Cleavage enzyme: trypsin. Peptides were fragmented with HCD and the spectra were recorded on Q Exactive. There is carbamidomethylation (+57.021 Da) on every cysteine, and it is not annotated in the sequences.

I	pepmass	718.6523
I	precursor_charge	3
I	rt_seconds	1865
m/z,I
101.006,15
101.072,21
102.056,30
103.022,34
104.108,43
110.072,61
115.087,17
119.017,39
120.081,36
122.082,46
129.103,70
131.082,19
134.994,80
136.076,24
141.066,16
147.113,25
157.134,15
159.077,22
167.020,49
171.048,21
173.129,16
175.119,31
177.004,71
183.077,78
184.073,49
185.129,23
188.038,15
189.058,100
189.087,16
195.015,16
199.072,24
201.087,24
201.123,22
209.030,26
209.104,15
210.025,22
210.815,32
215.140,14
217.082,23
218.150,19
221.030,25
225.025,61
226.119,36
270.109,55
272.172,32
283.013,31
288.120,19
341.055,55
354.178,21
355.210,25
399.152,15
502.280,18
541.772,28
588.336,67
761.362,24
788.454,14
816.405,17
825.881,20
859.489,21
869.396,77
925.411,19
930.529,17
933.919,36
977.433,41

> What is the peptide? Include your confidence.
(+42.01)-SASESESRFEGEGQEFHAK
Match probability: 0.99

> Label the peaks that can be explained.
101.072 immonium Q, 102.056 a1+, 110.072 immonium H, 120.081 immonium F, 129.103 y1-H2O+, 147.113 y1+, 183.077 b2-H2O+, 201.087 b2+, 201.123 y2-NH3+, 218.150 y2+, 270.109 b3-H2O+, 288.120 b3+, 355.210 y3+, 399.152 b4-H2O+, 502.280 y4+, 761.362 y13++, 816.405 y7+, 825.881 y14++, 869.396 y15++, 925.411 y16-NH3++, 933.919 y16++, 977.433 y17++

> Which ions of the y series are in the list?
y1, y2, y3, y4, y7, y13, y14, y15, y16 and y17.

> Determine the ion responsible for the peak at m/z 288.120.
The m/z 288.120 peak is b3+, meaning the first 3 residues (SAS), charge 1+.